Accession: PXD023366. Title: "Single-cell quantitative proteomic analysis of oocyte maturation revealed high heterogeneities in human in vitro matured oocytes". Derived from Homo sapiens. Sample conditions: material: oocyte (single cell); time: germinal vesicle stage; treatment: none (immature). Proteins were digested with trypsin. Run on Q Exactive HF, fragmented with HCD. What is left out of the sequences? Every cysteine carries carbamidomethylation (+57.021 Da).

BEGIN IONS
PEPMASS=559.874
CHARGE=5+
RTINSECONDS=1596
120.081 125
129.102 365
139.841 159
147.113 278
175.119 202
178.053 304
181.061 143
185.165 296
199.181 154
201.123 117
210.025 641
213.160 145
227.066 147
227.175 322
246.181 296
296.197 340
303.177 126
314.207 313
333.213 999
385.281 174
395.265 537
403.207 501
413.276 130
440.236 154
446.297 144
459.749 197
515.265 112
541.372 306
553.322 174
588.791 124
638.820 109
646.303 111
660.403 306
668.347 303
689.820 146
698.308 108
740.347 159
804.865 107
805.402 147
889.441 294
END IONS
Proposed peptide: EDDSIRPFKVETSDEEIHDLHQR (99%)
PTMs: none; Monoisotopic mass: 2794.3158 Da; Share of listed intensity explained: 30%; Cleavages seen: 12 of 22; Protein: Epoxide hydrolase 1 (EPHX1, P07099); Protein positions: 44-66; Organism: Homo sapiens; Precursor neutral mass: 2794.334 Da; Residues whose order the peaks leave open: E1-V10
Fragment annotation: 120.081 = imm F, 175.119 = y1, 227.066 = b2-H2O, 303.177 = y2, 403.207 = y6(2+), 440.236 = y3, 459.749 = y7(2+), 515.265 = y8-H2O(2+), 553.322 = y4, 588.791 = y9(2+), 646.303 = y10(2+), 668.347 = y5, 689.820 = y11(2+), 698.308 = b6-H2O, 740.347 = y12(2+), 804.865 = y13(2+), 805.402 = y6